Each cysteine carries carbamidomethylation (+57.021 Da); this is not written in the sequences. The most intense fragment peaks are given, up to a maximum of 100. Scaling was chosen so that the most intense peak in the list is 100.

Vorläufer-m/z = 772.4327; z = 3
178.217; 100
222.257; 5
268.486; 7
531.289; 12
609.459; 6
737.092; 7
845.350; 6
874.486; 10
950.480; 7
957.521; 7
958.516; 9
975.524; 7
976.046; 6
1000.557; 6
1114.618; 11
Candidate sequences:
* AIGPHDVLATLLNNLK[GG]VQER	fairly high, 90%
Theoretical neutral mass: 2314.2757 Da; Precursor mass error: +0.2 ppm; Bond coverage: 5 of 19; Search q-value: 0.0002; From protein: Splicing factor 3B subunit 1 (SF3B1, O75533); Precursor neutral mass: 2314.276 Da; Stretches of unproven order: A1-A9, N14-K16, V17-R20
Labelled peaks:
y4	531.289
y7	1000.557
y8	1114.618
b9	874.486
b10	975.524
b10-H2O	957.521

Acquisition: The sample originates from Homo sapiens. Experimental condition: strain: HEK293T; material: cells; genotype: mysterin ATPase mutant (K2426A/K2775A) overexpression; extract: K-ε-GG ubiquitin remnant peptide enrichment. Protease: trypsin. Recorded with HCD fragmentation (instrument: Orbitrap Fusion Lumos).